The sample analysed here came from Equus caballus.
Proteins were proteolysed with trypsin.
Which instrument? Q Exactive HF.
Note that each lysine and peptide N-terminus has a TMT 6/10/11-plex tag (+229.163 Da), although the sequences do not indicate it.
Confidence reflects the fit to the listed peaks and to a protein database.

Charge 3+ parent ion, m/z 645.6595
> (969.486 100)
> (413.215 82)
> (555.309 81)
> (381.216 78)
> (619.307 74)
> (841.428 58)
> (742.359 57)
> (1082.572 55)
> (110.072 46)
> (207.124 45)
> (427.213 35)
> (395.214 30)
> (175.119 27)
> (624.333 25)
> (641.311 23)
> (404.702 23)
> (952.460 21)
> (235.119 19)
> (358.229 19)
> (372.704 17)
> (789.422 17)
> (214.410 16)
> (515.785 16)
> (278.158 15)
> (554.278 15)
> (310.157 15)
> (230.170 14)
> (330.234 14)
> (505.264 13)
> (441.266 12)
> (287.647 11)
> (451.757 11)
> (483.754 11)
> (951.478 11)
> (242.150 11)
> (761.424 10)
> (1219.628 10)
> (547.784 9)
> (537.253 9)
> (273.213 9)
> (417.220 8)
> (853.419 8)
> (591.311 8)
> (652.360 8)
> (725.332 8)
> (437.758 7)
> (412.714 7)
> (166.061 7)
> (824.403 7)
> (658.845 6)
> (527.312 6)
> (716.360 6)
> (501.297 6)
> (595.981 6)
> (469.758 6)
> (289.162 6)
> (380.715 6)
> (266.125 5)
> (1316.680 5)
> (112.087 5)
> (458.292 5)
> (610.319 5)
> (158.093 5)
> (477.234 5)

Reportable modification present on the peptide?
Modified: yes (oxidation on M2).

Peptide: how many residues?
It contains 14 residues.

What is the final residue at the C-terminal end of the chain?
Arginine (R)

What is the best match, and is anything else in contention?
- QM[+15.9949]NPHIQVTSHQNR, firm, 99%

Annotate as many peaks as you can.
110.072,H immonium
112.087,R-NH3 immonium
158.093,y1-NH3
175.119,y1
207.124,internal-PH-CO
230.170,whole tag
235.119,internal-PH
242.150,internal-IQ
266.125,internal-HQ
289.162,y2
330.234,a1
358.229,b1
417.220,y3
427.213,b5++
441.266,b2-CH4SO
483.754,b6++
505.264,b2
537.253,y4-NH3
547.784,b7++
554.278,y4
555.309,b3-CH4SO
591.311,a3
610.319,y10++
619.307,b3
624.333,precursor-CH4SO+++
641.311,y5
652.360,b4-CH4SO
658.845,y11++
716.360,b4
725.332,y6-NH3
742.359,y6
789.422,b5-CH4SO
824.403,y7-NH3
841.428,y7
853.419,b5
951.478,y8-H2O
952.460,y8-NH3
969.486,y8
1082.572,y9
1219.628,y10
1316.680,y11

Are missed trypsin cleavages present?
The peptide contains none.